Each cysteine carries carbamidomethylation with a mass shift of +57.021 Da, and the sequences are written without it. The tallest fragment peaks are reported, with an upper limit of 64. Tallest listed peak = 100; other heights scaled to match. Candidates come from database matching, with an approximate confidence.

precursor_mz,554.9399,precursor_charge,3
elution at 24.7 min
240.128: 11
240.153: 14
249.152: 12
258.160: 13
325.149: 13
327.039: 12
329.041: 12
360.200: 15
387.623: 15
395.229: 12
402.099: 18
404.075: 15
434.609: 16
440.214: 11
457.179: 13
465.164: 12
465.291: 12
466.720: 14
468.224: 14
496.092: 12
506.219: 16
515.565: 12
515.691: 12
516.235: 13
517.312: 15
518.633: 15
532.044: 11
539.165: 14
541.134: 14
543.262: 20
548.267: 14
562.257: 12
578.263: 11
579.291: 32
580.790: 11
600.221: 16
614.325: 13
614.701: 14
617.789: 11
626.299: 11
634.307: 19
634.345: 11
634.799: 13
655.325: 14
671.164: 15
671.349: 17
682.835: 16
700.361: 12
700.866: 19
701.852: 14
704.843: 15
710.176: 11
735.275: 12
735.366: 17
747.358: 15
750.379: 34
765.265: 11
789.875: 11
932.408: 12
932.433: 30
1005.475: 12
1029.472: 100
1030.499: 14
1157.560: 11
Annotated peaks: 614.33 y_4 | 671.35 y_5 +G | 932.43 y_7 +TC | 466.72 y_7(2+) | 1029.47 y_8 +P | 1157.56 y_9 +K | 579.29 y_9(2+) | 750.38 y_12(2+) +TLQ | 634.35 b_5 | 634.31 y_10-H2O(2+) | 634.80 y_10-NH3(2+) | 440.21 int YLY
Leading candidate: YTLQKPTCGYLYR
Assignment confidence: 98%
Modified residues: only the fixed ones | Mass error: -15.4 ppm | Cleavage: one end was not made by the enzyme | Order not shown by the fragments: T2-Q4, T7-C8, Y10-R13

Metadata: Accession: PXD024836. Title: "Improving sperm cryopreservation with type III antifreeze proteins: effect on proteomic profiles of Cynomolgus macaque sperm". Conditions of this sample: organism: Macaca fascicularis; material: sperm. Enzyme used for proteolysis: trypsin. Tandem mass spectra were obtained on timsTOF Pro.